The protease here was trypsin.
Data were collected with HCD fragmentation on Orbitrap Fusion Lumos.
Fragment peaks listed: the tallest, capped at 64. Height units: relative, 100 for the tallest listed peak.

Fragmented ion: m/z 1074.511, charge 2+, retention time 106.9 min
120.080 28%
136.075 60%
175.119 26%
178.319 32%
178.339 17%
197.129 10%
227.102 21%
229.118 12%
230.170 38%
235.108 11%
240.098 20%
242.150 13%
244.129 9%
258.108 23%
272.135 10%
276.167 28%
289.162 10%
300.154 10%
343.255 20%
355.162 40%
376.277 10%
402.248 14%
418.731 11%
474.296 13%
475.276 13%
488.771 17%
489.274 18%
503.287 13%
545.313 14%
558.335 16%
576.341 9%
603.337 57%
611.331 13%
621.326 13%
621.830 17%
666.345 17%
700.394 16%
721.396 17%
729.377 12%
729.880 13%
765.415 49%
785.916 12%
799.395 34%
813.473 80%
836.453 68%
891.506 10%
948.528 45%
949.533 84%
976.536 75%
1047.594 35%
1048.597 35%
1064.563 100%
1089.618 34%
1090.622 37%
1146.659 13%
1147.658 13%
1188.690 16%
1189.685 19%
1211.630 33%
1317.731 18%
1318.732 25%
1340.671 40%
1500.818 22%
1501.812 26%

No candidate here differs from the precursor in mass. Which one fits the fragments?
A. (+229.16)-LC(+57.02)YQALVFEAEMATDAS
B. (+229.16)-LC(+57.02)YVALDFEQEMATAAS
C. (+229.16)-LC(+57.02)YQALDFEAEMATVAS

(+229.16)-LC(+57.02)YVALDFEQEMATAAS, choice B.

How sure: near certain
Assigned peaks:
1064.56	b(7)
949.53	b(6)
836.45	b(5)
136.08	imm Y
765.42	b(4)
1340.67	b(9)
230.17	whole tag
1211.63	b(8)
120.08	imm F
343.26	b(1)
666.35	b(3)
503.29	b(2)
300.15	internal ALD
244.13	internal ATA